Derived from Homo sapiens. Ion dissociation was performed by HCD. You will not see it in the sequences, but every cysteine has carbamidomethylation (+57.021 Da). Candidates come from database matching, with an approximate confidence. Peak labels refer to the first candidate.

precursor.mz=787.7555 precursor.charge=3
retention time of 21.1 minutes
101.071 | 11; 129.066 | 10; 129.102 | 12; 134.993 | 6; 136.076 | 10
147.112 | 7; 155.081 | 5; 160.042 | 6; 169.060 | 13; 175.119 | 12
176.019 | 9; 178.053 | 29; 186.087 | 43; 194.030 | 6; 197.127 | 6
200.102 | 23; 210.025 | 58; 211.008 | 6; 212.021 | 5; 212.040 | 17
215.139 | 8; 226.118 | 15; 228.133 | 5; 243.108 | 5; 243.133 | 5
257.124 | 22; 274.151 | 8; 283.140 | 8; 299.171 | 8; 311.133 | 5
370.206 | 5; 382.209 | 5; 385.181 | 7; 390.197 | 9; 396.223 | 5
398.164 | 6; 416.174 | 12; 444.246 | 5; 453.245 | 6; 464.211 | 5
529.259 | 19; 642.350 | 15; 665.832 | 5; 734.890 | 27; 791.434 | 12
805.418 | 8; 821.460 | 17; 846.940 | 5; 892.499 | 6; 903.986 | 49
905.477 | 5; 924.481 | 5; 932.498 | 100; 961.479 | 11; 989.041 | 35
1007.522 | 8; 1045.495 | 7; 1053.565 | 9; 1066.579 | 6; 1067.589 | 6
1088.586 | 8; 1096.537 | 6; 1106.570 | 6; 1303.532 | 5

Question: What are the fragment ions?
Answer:
y1+ +R	175.119
y12++	642.350
y14++ +GQ	734.890
y15++ +L	791.434
y17++ +PQ	903.986
y18++ +G	932.498
y19++ +L	989.041
y21++ +AQ	1088.586
b2+ +GQ	186.087
b3+ +A	257.124
b4+ +Q	385.181
y16-NH3++	846.940
b2-NH3+	169.060
internal GP	155.081
internal QA	200.102
internal PQ	226.118
internal QGG	243.108
internal GPQ	283.140
internal QLG	299.171
internal AQLG	370.206
internal QLGP	396.223
imm(Q)	101.071

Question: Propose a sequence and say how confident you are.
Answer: GQAQLGPQLGQPQPRPPPQGGPR 99%

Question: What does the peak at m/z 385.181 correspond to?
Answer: m/z 385.181 is b4+: the first 4 residues (GQAQ), charge 1+.